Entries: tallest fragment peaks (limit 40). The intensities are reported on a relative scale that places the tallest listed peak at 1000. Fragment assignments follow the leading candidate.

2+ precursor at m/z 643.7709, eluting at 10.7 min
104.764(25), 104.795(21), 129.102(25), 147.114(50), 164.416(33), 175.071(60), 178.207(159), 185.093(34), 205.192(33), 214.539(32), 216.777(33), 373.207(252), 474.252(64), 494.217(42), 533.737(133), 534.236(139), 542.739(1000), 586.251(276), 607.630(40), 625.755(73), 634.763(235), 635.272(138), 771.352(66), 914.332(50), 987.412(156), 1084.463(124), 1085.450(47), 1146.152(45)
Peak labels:
y1 147.11
y3 373.21
y4 474.25
y6 771.35
y8 987.41
y8^2 494.22
y9 1084.46
y9^2 542.74
y10^2 586.25
b8 914.33
y1-H2O 129.10
y9-H2O^2 533.74
y9-NH3^2 534.24
a2 175.07
parent-H2O^2 634.76
parent-NH3^2 635.27
internal SP 185.09
y9 13C 1085.45
Call: DSPSEC[Carbamidomethyl]HTPEK (prob. 99%)
Chemical formula: C51H79N15O22S
Intensity explained: 85%
Bond coverage: 7 of 10
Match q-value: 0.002
Precursor neutral mass: 1285.527 Da
Termini: one end was not made by the enzyme
Order not shown by the fragments: S4-E5, C6-H7, P9-E10

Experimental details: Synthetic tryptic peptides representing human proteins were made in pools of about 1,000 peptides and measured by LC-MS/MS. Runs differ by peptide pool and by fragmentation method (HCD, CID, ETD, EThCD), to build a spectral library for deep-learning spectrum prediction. Sample details: run type: standard; material: synthetic tryptic peptide pool. Spectra from Orbitrap Fusion ETD, fragmentation method HCD. Source: synthetic peptides.